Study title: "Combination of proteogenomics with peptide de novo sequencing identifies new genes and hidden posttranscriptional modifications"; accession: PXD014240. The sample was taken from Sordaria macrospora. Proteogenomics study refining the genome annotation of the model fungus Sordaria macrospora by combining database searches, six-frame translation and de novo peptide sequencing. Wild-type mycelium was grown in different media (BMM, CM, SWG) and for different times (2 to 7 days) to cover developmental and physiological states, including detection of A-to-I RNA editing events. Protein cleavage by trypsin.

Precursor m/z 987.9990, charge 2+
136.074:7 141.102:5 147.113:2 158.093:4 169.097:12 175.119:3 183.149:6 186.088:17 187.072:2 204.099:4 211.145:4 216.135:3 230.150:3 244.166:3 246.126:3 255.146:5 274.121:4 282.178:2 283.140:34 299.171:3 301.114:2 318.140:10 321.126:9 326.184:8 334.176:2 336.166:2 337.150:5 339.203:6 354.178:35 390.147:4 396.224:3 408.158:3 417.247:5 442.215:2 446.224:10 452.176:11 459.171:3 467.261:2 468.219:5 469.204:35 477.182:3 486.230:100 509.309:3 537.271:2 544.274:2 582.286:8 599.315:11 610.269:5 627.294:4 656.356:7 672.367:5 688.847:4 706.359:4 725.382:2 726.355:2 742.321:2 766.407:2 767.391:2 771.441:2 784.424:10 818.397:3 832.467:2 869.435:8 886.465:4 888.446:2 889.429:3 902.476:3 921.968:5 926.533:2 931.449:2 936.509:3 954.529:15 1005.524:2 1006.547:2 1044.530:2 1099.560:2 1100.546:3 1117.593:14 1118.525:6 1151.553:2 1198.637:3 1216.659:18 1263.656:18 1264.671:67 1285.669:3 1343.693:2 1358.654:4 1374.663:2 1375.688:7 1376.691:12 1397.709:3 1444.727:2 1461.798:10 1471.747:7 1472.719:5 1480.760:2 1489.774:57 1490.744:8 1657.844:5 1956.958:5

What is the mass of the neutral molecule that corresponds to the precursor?
1973.983 Da [(m/z − 1.00728) × 2].

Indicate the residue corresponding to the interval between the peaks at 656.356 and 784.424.
A difference of 128.068 is observed; it matches glutamine (Q), residue mass 128.059.

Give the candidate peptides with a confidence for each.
{"TKTDPIQGLYVC(cam)LPANAN": "99%"}

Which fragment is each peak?
136.07 is immonium Y; 141.10 is internal-PA-CO; 169.10 is internal-PA; 183.15 is internal-PI-CO; 186.09 is y(2)-H2O; 187.07 is y(2)-NH3; 204.10 is y(2); 211.15 is internal-PI; 230.15 is b(2); 246.13 is internal-C(cam)L-CO; 274.12 is internal-C(cam)L; 283.14 is internal-PAN; 299.17 is internal-IQG; 301.11 is y(3)-NH3; 318.14 is y(3); 334.18 is internal-GLY; 339.20 is internal-PIQ; 354.18 is internal-PANA; 396.22 is internal-PIQG; 442.22 is internal-C(cam)LPA; 446.22 is b(4); 469.20 is y(5)-NH3; 486.23 is y(5); 509.31 is internal-PIQGL; 582.29 is y(6)-NH3; 599.32 is y(6); 656.36 is b(6); 672.37 is internal-PIQGLY; 688.85 is b(12)++; 742.32 is y(7)-NH3; 766.41 is b(7)-H2O; 767.39 is b(7)-NH3; 784.42 is b(7); 886.47 is b(16)++; 921.97 is b(17)++; 926.53 is a(9); 936.51 is b(9)-H2O; 954.53 is b(9); 1099.56 is b(10)-H2O; 1100.55 is b(10)-NH3; 1117.59 is b(10); 1198.64 is b(11)-H2O; 1216.66 is b(11); 1358.65 is b(12)-H2O; 1376.69 is b(12); 1471.75 is b(13)-H2O; 1489.77 is b(13); 1657.84 is b(15)

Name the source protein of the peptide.
Uncharacterized protein (SMACR_07978, A0A8S8ZTL5), residues 95 to 112.

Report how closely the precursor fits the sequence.
Error -2.3 ppm vs. calculated m/z 988.0013.

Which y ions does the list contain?
y2, y3, y5 and y6.

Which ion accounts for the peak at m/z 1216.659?
The peak at m/z 1216.659 is b(11): the first 11 residues (TKTDPIQGLYV), charge 1+.